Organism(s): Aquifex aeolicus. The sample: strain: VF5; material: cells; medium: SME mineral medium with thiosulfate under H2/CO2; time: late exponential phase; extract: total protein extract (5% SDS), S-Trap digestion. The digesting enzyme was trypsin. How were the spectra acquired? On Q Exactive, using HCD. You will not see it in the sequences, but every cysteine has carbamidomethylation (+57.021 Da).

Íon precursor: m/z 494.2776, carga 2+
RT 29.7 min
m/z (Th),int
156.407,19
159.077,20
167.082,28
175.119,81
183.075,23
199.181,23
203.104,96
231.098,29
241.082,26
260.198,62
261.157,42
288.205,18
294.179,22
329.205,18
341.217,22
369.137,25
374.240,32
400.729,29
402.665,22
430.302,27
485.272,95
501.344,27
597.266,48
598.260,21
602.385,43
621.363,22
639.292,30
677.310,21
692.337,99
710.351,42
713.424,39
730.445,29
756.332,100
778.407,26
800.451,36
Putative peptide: QEQTAGIIK
Confidence in the match: 0.99
Alternative assignments: none close
Error: +1.0 ppm; Explained intensity: 35%; Backbone bonds with an ion: 5 of 8; From protein: Curli production assembly/transport component CsgG (aq_1148, O67219); Residues whose order the peaks leave open: Q1-E2, G6-I7, I8-K9
Peak identities: 260.198 = y2+; 430.302 = y4+; 501.344 = y5+; 602.385 = y6+; 730.445 = y7+; 713.424 = y7-NH3+; 241.082 = b2-NH3+; 369.137 = b3-NH3+; 597.266 = b6-H2O+; 710.351 = b7-H2O+; 485.272 = prec-H2O++